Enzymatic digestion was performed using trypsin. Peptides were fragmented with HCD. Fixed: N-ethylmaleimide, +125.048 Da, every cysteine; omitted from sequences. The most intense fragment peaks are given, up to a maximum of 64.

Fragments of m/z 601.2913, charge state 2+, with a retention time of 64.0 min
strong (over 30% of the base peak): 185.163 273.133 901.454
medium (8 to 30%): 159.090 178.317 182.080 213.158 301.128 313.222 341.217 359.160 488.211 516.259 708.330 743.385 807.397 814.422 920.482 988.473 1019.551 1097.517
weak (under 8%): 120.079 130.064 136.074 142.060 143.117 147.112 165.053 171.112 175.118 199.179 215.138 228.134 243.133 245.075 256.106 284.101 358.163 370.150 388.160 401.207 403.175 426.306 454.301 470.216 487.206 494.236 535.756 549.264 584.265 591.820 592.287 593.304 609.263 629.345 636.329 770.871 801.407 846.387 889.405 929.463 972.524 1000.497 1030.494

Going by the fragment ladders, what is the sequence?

The neutral mass of the precursor (m/z 601.2913, 2+) is 1200.568 Da.

With water plus a proton (19.018) as the starting point, the y ladder from the C-terminus reads:
y1 175.118: +156.100 = R
y2 403.175: +228.057 = C(+125.05)
y3 516.259: +113.084 = L/I
y4 629.345: +113.086 = L/I
y5 743.385: +114.040 = N
y6 814.422: +71.037 = A
y7 901.454: +87.032 = S
End of the y ladder to MH+: 300.12 = perhaps H + Y, or N + W (order unknown)

b series, read from the N-terminus, starting from a proton (1.007):
b2 301.128: +300.121 = perhaps H + Y, or N + W (order unknown)
b3 388.160: +87.032 = S

Putting the steps together: [gap 300.121]SANLLCR. This is not a full sequence. Any L could be I.

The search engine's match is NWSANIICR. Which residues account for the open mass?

Gap 300.121 -> NW (300.122)
The whole peptide comes to 1200.571 Da, against 1200.568 measured.

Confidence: very high, 99%
Ion assignments: y7 = 901.454; a2 = 273.133; y6 = 814.422; b2 = 301.128; y5 = 743.385; internal NII = 341.217; y3 = 516.259; immonium W = 159.090; b2-NH3 = 284.101; y1 = 175.118; y4 = 629.345; y2 = 403.175; precursor-H2O++ = 592.287; internal NI = 228.134; b3-H2O = 370.150; y8-NH3++ = 535.756; b3 = 388.160